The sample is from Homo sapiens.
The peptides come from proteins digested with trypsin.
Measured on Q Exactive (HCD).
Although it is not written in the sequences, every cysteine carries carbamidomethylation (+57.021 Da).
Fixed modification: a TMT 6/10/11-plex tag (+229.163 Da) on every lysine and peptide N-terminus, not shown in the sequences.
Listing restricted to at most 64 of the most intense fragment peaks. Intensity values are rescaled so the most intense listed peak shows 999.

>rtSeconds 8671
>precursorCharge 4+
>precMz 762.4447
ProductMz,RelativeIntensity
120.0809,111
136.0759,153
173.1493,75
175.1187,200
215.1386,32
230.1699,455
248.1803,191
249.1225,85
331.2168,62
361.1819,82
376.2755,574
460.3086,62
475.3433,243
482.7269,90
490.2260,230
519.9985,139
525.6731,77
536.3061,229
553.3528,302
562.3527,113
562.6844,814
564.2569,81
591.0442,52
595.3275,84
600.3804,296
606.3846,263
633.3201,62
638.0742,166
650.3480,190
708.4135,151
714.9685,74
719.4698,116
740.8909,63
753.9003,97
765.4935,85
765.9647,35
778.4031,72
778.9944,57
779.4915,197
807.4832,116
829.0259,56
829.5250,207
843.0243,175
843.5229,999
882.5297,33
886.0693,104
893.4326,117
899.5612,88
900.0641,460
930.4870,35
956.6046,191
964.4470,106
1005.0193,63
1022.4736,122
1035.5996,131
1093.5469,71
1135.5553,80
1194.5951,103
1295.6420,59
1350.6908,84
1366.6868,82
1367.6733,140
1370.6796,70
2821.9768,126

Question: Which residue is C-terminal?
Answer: That is lysine (K).

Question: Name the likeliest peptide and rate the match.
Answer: LKKLEEEQIILEDQNCK
Conf.: secure
Other contenders: none

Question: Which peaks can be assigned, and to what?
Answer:
376.28  y1 +K
536.31  y2 +C
650.35  y3 +N
778.40  y4 +Q
893.43  y5 +D
1022.47  y6 +E
1135.56  y7 +L
714.97  b6 2+
779.49  b7 2+ +E
520.00  b7 3+
843.52  b8 2+ +Q
562.68  b8 3+
900.06  b9 2+ +I
600.38  b9 3+
956.60  b10 2+ +I
638.07  b10 3+
633.32  y3-NH3
230.17  intact tag
Probable co-eluting peptide: TTYLVLDEADR [z=2] - y1 175.12, y3 361.18, y4 490.23, b3 595.33, b4 708.41, b5 807.48, y8 930.49, y9 1093.55, y10 1194.60, b10 1350.69